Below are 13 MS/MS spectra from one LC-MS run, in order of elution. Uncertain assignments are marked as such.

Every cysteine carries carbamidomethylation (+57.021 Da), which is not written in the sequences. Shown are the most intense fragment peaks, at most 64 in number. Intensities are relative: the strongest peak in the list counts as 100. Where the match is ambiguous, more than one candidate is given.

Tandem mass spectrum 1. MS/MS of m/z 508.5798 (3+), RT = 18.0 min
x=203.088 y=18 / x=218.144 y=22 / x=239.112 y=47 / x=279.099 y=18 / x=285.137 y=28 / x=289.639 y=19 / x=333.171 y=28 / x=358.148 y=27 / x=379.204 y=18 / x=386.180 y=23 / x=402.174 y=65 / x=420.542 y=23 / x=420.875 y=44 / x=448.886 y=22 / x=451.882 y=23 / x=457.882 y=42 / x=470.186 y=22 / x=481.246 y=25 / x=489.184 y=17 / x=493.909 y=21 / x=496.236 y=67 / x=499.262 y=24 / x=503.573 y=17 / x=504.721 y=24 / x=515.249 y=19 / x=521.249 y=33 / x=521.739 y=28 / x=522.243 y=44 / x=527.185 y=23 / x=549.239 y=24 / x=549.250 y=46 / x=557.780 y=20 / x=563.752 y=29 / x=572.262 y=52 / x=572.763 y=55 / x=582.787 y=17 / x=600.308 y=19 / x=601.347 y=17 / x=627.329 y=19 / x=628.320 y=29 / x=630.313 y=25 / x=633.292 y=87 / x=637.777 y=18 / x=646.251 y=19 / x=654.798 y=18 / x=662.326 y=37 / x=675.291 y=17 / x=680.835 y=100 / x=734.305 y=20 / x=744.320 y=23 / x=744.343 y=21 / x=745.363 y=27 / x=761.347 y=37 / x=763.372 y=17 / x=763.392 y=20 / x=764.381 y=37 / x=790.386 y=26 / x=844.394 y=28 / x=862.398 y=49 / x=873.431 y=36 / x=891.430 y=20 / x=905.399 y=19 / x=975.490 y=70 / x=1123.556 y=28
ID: YTHFLTQHYDAK
Match confidence: 99%
Modifications: none; Theoretical neutral mass: 1522.7205 Da; Precursor error: -1.9 ppm; Protein match: Angiogenin (ANG, P03950); Location: 30-41; Order not shown by the fragments: A11-K12
Interpreted peaks: 680.84 y11 2+; 633.29 y5; 975.49 y8; 496.24 y4; 402.17 b3; 862.40 y7; 549.25 b4; 662.33 b5; 761.35 y6; 873.43 b7-H2O; 521.25 a4; 333.17 y3; 844.39 y7-H2O; 745.36 b6-H2O; 630.31 y10 2+; 499.26 internal THFL; 744.32 y6-NH3; 386.18 internal THF; 420.54 y10 3+; 218.14 y2; 891.43 b7; 763.37 b6

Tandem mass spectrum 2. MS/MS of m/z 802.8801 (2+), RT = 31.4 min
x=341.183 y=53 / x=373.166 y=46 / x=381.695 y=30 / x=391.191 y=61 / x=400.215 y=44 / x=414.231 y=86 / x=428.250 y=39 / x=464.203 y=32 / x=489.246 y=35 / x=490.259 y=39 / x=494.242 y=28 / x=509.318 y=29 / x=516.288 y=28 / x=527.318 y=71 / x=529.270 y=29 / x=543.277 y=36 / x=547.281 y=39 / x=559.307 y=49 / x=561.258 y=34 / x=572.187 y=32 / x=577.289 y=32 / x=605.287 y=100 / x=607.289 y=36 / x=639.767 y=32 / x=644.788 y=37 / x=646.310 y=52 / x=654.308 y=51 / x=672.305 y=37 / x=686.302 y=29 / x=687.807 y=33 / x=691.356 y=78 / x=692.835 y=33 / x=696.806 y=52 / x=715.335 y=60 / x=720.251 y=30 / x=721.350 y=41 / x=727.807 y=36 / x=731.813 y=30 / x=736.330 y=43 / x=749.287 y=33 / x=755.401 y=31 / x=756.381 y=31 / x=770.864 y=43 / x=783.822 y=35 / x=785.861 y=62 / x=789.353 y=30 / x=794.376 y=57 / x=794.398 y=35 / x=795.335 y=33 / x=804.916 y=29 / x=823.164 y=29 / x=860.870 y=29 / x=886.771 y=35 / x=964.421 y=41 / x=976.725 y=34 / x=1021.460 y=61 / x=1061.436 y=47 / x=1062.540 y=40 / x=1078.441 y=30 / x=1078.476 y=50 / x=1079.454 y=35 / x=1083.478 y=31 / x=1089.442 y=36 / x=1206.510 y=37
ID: VLSNLNNNMDVESR
Match confidence: 99%
Modifications: none; Theoretical neutral mass: 1603.7624 Da; Precursor error: -10.4 ppm; Protein match: Protein transport protein Sec16A (SEC16A, O15027); Location: 1708-1721; Order not shown by the fragments: V1-L2, S3-N4, E12-R14
Interpreted peaks: 605.29 y5; 414.23 b4; 527.32 b5; 391.19 y3; 794.38 precursor-NH3 2+; 696.81 y12 2+; 1061.44 y9-NH3; 736.33 y6; 964.42 y8; 428.25 internal LSNL; 490.26 y4; 644.79 y11-NH3 2+; 687.81 y12-H2O 2+; 755.40 b7; 1078.44 y9

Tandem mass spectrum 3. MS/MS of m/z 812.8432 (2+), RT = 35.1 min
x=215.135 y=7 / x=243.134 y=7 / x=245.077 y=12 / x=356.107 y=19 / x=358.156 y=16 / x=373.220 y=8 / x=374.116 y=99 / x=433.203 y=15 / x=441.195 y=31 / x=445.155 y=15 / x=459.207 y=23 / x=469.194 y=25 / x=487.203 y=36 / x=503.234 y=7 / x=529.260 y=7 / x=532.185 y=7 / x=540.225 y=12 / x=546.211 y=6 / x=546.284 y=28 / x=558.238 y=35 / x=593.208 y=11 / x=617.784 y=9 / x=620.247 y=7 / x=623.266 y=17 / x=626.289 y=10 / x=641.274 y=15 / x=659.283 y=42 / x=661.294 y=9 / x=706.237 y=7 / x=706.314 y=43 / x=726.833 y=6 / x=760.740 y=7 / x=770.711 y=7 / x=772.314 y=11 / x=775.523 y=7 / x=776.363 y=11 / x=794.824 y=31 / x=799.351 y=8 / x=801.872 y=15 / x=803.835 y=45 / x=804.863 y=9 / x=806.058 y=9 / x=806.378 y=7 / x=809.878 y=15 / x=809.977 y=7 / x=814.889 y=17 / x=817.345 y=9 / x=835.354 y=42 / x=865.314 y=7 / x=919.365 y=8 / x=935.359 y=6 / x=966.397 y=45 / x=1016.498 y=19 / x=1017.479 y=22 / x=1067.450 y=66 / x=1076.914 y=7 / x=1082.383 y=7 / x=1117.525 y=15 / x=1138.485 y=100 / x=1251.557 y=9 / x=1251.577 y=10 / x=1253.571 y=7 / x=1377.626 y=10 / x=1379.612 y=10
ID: EDEIATMECINN[+0.9840]GK
Match confidence: 85%
Alternatives: EDEIATMECIN[+0.9840]NGK (prob. 10%)
Modifications: deamidation on N12; Theoretical neutral mass: 1623.6756 Da; Precursor error: -2.3 ppm; Protein match: 4-trimethylaminobutyraldehyde dehydrogenase (ALDH9A1, P49189); Location: 88-101; Order not shown by the fragments: E1-D2, N11-K14
Interpreted peaks (top candidate): 1138.49 y10; 374.12 b3; 1067.45 y9; 966.40 y8; 803.84 precursor-H2O 2+; 706.31 y6; 659.28 b6; 835.35 y7; 487.20 b4; 558.24 b5; 546.28 y5; 469.19 b4-H2O; 459.21 a4; 356.11 b3-H2O; 641.27 b6-H2O; 433.20 y4; 245.08 b2; 540.23 b5-H2O; 772.31 b7-H2O; 626.29 y11 2+; 1251.58 y11; 617.78 y11-NH3 2+; 817.35 y7-H2O; 919.37 b8; 529.26 y5-NH3; 243.13 internal EI

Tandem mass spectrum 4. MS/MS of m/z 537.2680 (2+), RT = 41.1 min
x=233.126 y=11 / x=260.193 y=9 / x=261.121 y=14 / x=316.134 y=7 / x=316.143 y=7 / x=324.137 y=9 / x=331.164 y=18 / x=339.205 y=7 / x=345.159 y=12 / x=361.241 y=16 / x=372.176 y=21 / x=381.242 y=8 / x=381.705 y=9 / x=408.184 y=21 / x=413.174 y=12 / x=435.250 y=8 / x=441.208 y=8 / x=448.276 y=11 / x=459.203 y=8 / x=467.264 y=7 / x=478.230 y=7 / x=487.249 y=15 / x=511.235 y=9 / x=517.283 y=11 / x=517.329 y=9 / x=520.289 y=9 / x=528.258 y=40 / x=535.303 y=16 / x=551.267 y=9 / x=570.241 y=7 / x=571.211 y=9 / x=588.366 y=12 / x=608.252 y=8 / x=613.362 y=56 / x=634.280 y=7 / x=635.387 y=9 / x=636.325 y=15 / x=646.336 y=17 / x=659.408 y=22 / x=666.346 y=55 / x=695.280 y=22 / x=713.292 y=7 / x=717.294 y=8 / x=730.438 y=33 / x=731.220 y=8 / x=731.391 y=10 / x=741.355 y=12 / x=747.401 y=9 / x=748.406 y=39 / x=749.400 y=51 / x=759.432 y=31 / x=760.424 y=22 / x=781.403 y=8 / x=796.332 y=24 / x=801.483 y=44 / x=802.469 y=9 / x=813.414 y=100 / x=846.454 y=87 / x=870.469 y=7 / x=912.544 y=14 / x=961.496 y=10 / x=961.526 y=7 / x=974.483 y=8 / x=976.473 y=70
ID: PYFMSSTLK
Match confidence: 99%
Modifications: none; Theoretical neutral mass: 1072.5263 Da; Precursor error: -4.5 ppm; Protein match: Choline transporter-like protein 2 (SLC44A2, Q8IWA5); Location: 685-693; Order not shown by the fragments: L8-K9
Interpreted peaks: 813.41 y7; 976.47 y8; 666.35 y6; 528.26 precursor-H2O 2+; 796.33 b7-H2O; 695.28 b6-H2O; 408.18 b3; 535.30 y5; 361.24 y3; 261.12 b2; 233.13 a2; 448.28 y4; 260.19 y2; 608.25 b5-H2O; 713.29 b6

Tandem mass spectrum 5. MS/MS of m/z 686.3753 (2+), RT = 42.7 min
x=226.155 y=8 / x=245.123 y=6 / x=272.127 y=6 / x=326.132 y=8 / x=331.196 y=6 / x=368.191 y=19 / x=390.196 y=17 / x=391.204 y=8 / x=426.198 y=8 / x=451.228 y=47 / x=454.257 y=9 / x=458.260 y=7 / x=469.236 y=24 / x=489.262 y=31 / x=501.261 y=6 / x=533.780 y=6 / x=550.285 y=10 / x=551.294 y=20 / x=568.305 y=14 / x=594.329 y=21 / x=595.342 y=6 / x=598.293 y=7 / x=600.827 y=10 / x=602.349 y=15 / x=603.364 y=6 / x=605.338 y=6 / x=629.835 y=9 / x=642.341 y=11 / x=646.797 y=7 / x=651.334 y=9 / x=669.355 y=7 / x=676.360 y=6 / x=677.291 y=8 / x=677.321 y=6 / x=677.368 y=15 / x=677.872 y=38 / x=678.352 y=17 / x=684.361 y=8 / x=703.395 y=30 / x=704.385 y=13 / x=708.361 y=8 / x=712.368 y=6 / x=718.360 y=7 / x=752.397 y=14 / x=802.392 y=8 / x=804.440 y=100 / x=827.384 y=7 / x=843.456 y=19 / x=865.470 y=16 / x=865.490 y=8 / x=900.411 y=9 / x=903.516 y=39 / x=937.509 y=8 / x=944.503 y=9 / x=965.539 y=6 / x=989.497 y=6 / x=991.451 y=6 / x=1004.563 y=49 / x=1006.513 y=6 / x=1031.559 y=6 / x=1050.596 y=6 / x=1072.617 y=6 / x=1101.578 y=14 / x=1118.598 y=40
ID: [+26.0157]-AGVNTVTTLVENK
Match confidence: 85%
Modifications: an acetaldehyde adduct on the N-terminus; Theoretical neutral mass: 1370.7405 Da; Precursor error: -3.3 ppm; Protein match: Large ribosomal subunit protein eL8 (RPL7A, P62424); Location: 138-150; Order not shown by the fragments: A1-V3, E11-K13
Interpreted peaks: 804.44 y7; 1004.56 y9; 451.23 b5-H2O; 1118.60 y10; 903.52 y8; 489.26 y4; 703.40 y6; 469.24 b5; 551.29 y10-NH3 2+; 368.19 b4; 390.20 y3; 865.47 b9-H2O; 602.35 y5; 677.37 precursor-H2O 2+; 568.31 b6; 752.40 b8-H2O; 1101.58 y10-NH3; 600.83 y11-NH3 2+; 651.33 b7-H2O; 226.16 a3; 669.36 b7; 965.54 b10-NH3

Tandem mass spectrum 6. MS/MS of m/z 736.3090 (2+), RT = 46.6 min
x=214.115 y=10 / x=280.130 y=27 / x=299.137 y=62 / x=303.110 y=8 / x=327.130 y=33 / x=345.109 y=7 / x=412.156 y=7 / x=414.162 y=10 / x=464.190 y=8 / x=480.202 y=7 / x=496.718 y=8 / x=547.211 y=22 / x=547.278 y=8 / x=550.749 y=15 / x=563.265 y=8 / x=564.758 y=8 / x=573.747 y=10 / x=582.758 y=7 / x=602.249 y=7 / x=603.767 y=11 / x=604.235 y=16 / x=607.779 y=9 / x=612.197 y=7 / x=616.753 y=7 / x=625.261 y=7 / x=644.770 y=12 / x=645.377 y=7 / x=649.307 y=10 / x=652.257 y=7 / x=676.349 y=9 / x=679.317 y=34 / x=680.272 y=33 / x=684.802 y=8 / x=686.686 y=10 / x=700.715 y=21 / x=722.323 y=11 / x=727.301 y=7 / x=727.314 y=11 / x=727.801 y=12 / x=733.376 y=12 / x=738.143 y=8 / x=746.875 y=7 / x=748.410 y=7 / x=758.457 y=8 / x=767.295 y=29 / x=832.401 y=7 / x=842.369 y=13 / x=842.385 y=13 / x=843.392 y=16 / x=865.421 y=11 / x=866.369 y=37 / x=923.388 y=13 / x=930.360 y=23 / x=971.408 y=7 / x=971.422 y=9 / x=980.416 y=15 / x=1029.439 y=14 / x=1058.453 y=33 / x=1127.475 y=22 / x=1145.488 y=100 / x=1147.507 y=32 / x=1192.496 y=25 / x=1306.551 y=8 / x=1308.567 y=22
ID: YYSSEYHYVGGF
Match confidence: 99%
Modifications: none; Theoretical neutral mass: 1470.6092 Da; Precursor error: -3.9 ppm; Protein match: Dipeptidyl peptidase 1 (CTSC, P53634); Location: 340-351; Order not shown by the fragments: none
Interpreted peaks: 1145.49 y10; 299.14 a2; 679.32 y6; 327.13 b2; 1058.45 y9; 280.13 y3; 1192.50 b9; 930.36 b7; 1127.48 y10-H2O; 1308.57 y11; 547.21 b8 2+; 842.39 y7; 727.80 precursor-NH3 2+; 644.77 b11-H2O 2+; 414.16 b3; 971.42 y8; 464.19 internal YHY; 1306.55 b11; 625.26 b10 2+; 727.30 precursor-H2O 2+

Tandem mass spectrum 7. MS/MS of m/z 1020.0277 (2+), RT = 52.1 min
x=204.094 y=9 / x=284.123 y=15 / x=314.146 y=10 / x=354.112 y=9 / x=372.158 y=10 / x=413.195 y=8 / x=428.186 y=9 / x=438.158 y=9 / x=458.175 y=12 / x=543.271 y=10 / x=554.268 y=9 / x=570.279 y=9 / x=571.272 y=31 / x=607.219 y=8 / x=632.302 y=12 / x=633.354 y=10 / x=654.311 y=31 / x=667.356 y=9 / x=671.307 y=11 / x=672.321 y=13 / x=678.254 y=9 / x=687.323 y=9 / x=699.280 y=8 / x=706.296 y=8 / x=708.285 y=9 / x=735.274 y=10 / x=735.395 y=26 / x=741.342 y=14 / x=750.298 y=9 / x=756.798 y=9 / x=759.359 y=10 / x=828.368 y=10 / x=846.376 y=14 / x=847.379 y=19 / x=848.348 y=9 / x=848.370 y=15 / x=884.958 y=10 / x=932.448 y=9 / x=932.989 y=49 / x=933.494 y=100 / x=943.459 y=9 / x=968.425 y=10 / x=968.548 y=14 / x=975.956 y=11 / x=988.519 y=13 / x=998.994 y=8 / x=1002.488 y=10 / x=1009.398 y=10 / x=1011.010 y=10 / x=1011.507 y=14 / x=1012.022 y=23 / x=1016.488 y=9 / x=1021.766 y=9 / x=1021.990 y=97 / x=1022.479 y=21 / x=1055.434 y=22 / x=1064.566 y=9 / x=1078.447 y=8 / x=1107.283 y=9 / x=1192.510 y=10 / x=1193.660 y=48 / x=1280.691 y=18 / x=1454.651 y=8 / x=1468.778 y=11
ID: SSPGEITSSPQGLDNPALLR
Match confidence: 85%
Modifications: none; Theoretical neutral mass: 2038.0331 Da; Precursor error: +3.8 ppm; Protein match: Protein DDI1 homolog 2 (DDI2, Q5TDH0); Location: 120-139; Order not shown by the fragments: P3-I6, P10-Q11, G12-R20
Interpreted peaks: 933.49 y18 2+ isotope; 932.99 y18 2+; 1193.66 y11; 571.27 b6; 654.31 b7-H2O; 1280.69 y12; 284.12 internal PGE; 846.38 b9; 968.55 y9; 1011.51 precursor-NH3 2+; 741.34 b8-H2O; 672.32 b7; 1468.78 y14; 828.37 b9-H2O; 759.36 b8; 1011.01 precursor-H2O 2+

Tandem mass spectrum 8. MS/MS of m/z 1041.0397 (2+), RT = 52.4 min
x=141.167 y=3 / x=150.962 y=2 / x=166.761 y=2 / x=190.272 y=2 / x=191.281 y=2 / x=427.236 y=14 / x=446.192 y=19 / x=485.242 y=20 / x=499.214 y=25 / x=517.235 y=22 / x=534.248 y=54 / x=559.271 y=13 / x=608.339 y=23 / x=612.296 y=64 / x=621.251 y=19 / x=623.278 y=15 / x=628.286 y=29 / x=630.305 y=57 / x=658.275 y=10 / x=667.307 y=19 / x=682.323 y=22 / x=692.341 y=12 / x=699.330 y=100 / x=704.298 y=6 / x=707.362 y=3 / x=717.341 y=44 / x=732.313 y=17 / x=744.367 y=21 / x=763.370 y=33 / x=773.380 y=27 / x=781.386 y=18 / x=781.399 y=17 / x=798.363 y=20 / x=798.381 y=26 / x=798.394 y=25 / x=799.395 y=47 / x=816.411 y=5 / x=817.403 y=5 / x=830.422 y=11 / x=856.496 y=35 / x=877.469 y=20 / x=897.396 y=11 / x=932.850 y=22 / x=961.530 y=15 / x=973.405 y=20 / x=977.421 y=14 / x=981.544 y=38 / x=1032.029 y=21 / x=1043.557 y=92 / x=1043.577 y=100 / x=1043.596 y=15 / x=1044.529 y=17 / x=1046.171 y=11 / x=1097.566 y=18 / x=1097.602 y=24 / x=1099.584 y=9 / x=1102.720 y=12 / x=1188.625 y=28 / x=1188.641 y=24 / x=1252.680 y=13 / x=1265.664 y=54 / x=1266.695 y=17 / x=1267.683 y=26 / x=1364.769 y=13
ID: ATAGDTLSVPAPAVQPEESLK
Match confidence: 35%
Interpreted peaks: 699.33 b8-H2O; 612.30 b7-H2O; 630.31 b7; 1265.66 y12; 717.34 b8; 499.21 b6-H2O; 798.39 b9-H2O; 517.24 b6; 1032.03 precursor-H2O 2+; 1097.57 y10; 1364.77 y13; 830.42 y7; 816.41 b9

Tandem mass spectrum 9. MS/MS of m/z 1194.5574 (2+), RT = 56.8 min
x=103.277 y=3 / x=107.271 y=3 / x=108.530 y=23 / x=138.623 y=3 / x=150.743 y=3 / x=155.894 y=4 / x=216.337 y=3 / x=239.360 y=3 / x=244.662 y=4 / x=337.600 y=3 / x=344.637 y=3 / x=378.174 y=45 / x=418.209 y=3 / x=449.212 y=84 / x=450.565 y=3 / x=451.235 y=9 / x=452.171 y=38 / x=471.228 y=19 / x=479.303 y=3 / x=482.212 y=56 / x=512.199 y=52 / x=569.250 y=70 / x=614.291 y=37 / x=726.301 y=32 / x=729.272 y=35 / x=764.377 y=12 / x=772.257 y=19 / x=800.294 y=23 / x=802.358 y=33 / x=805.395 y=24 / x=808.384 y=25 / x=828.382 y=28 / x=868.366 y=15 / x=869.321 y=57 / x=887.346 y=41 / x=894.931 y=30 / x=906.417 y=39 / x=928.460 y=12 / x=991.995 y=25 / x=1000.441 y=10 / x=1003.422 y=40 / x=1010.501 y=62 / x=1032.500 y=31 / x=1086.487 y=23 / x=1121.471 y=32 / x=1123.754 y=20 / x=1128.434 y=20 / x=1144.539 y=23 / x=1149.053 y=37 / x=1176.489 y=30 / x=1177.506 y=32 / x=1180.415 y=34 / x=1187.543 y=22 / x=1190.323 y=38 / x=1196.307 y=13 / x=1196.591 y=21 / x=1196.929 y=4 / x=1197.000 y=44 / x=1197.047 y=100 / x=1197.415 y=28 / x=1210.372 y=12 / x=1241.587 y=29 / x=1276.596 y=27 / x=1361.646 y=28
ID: ACHLSCSALLQDNIADAVACAK
Match confidence: 98%
Modifications: only the fixed ones; Theoretical neutral mass: 2387.1032 Da; Precursor error: -1.2 ppm; Protein match: Lysozyme C (LYZ, P61626); Location: 94-115; Order not shown by the fragments: A1-H3, S7-A8, L10-Q11, N13-I14, A15-V18, C20-K22
Interpreted peaks: 449.21 y4; 569.25 b5; 1010.50 y19 2+; 482.21 b4; 378.17 y3; 887.35 b8; 729.27 b6; 1032.50 y10; 1241.59 b11; 805.40 y8; 1000.44 b9

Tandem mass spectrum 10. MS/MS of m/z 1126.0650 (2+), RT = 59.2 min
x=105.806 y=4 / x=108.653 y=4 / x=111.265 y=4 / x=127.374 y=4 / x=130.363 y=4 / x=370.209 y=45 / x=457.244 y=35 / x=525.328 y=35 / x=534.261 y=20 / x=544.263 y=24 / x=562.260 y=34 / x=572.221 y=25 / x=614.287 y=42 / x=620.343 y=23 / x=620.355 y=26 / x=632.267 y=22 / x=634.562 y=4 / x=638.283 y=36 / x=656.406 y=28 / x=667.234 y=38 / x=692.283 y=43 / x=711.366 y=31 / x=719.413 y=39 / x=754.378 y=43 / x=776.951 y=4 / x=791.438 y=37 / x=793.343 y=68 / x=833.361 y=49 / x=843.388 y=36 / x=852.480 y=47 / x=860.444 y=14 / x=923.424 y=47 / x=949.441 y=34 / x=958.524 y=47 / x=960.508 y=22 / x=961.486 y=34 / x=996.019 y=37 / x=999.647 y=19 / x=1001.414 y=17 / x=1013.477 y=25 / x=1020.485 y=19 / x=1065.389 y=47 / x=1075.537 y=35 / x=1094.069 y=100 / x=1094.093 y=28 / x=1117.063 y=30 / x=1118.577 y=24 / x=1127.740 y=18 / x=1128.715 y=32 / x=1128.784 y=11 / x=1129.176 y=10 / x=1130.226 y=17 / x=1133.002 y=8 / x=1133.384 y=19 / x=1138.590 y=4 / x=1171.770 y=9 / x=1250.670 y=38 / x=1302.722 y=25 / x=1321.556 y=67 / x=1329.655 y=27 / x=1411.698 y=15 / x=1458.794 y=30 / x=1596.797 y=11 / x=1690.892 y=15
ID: M[+15.9949]IAETSSGGVAANDVIVHITLH
Match confidence: 90%
Modifications: oxidation on M1; Theoretical neutral mass: 2250.1314 Da; Precursor error: -7.1 ppm; Protein match: Aldehyde dehydrogenase, dimeric NADP-preferring (ALDH3A1, P30838); Location: 377-398; Order not shown by the fragments: M1-I2, E4-T5, S6-G8, G9-V10, A12-I16, H18-I19, T20-H22
Interpreted peaks: 793.34 b8; 370.21 y3; 719.41 y6; 996.02 y20 2+; 562.26 b5; 949.44 b10; 1458.79 y14; 1117.06 precursor-H2O 2+; 620.36 y5; 1302.72 y12; 960.51 y19 2+; 534.26 a5; 1020.49 b11

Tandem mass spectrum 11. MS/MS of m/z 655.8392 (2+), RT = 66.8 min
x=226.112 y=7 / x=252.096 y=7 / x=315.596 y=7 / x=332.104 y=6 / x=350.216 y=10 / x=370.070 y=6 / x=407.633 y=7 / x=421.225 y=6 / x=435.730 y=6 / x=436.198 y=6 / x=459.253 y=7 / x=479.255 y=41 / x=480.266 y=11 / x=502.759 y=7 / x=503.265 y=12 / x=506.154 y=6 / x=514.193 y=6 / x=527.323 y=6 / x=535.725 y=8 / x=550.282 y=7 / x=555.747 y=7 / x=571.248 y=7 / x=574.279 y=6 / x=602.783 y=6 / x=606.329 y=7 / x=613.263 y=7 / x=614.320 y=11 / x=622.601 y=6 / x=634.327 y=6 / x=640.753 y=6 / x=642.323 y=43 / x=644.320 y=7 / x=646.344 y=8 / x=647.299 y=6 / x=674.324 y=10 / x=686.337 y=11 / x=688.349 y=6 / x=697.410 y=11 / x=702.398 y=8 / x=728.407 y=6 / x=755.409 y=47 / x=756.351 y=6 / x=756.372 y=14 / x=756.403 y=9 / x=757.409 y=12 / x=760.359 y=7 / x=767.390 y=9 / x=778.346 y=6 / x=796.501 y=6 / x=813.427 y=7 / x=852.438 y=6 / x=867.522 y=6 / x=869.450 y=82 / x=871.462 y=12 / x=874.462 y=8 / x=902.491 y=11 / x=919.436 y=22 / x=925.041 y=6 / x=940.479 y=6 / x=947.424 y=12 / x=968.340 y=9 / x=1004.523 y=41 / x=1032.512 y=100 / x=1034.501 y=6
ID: IVHEYIGGYIF
Match confidence: 98%
Modifications: none; Theoretical neutral mass: 1309.6707 Da; Precursor error: -5.2 ppm; Order not shown by the fragments: I1-H3, I10-F11
Interpreted peaks: 1032.51 b9; 869.45 b8; 755.41 b6; 642.32 b5; 479.26 b4; 1004.52 a9; 350.22 b3

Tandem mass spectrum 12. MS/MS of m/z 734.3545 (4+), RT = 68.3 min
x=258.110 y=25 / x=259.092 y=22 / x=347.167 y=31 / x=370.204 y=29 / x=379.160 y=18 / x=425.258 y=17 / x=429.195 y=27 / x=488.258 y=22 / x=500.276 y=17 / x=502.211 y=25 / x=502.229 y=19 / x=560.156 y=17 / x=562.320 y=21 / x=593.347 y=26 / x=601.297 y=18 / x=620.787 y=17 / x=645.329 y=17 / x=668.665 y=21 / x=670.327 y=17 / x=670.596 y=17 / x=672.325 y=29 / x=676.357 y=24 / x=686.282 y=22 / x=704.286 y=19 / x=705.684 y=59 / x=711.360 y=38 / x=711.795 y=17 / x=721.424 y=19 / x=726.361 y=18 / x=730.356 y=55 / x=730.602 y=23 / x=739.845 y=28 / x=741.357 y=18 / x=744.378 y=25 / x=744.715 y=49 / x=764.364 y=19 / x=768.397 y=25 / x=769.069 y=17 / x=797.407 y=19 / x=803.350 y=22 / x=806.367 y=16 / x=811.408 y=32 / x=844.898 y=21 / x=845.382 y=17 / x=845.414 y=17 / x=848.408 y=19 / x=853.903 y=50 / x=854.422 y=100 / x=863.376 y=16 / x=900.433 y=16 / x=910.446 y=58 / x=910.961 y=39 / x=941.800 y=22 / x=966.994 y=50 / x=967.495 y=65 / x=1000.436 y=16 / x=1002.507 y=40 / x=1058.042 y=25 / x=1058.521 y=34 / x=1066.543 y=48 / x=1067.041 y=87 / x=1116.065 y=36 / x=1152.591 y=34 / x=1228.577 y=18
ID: MGSVEEAVQALIDLHNHDLGENHHLR
Match confidence: 99%
Modifications: none; Theoretical neutral mass: 2933.4202 Da; Precursor error: -10.7 ppm; Protein match: Polypyrimidine tract-binding protein 1 (PTBP1, P26599); Location: 524-549; Order not shown by the fragments: M1-A7, D13-L14, H17-D18, L19-E21, H24-R26
Interpreted peaks: 854.42 b16 2+; 1067.04 y18 2+ isotope; 967.50 y16 2+ isotope; 910.45 y15 2+; 966.99 y16 2+; 853.90 y14 2+; 744.72 y19 3+ isotope; 1066.54 y18 2+; 1002.51 y17 2+; 711.36 y18 3+; 1116.07 y19 2+; 370.20 internal AVQA; 739.85 y12 2+; 429.20 internal VEEA; 1058.04 y18-NH3 2+; 744.38 y19 3+; 676.36 y5; 259.09 internal EE; 803.35 b8; 686.28 b7-H2O; 488.26 y8 2+; 844.90 y14-H2O 2+; 562.32 y4; 668.67 y17 3+; 704.29 b7; 797.41 b15 2+; 425.26 y3; 845.38 y14-NH3 2+; 845.41 y7-NH3

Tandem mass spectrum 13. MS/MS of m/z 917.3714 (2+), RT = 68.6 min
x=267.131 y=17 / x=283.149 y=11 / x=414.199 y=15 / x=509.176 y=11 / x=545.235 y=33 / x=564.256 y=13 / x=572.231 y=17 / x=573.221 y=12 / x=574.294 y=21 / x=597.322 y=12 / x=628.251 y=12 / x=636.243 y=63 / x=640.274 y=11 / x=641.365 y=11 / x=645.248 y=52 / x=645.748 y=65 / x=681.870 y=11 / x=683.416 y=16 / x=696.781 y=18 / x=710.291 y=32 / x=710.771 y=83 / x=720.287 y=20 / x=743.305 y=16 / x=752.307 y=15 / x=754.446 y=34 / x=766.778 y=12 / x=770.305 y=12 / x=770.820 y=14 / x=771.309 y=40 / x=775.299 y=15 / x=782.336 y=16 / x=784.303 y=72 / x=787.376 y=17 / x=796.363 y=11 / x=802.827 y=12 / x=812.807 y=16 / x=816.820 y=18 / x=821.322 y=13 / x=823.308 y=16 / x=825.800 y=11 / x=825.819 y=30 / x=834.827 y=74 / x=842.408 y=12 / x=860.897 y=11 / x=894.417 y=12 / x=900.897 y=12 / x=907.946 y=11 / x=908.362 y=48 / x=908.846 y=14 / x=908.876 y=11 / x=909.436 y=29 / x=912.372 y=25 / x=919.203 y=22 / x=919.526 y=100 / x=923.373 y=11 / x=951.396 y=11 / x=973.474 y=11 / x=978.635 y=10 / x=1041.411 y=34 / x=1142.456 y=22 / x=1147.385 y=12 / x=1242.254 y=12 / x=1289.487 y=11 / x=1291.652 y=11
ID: PSQMEHAMETM[+15.9949]MFTF
Match confidence: 98%
Modifications: oxidation on M11; Theoretical neutral mass: 1832.7242 Da; Precursor error: +2.2 ppm; Protein match: Protein S100-A10 (S100A10, P60903); Location: 2-16; Order not shown by the fragments: P1-H6, A7-M8
Interpreted peaks: 710.77 b12 2+; 834.83 b14 2+; 784.30 b13 2+; 645.75 b11 2+ isotope; 636.24 b11-H2O 2+; 645.25 b11 2+; 908.36 precursor-H2O 2+; 1041.41 b9; 545.24 y4; 710.29 b6; 825.82 b14-H2O 2+; 912.37 b8; 1142.46 b10; 816.82 y13-NH3 2+; 267.13 y2; 414.20 y3; 775.30 b13-H2O 2+; 908.85 precursor-NH3 2+; 1289.49 b11

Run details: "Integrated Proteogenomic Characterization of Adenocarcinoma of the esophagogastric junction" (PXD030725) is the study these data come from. The sample under study is from Homo sapiens. Conditions of this sample: material: esophagogastric junction tissue. Proteins were digested with trypsin. Tandem mass spectra were obtained on autoflex.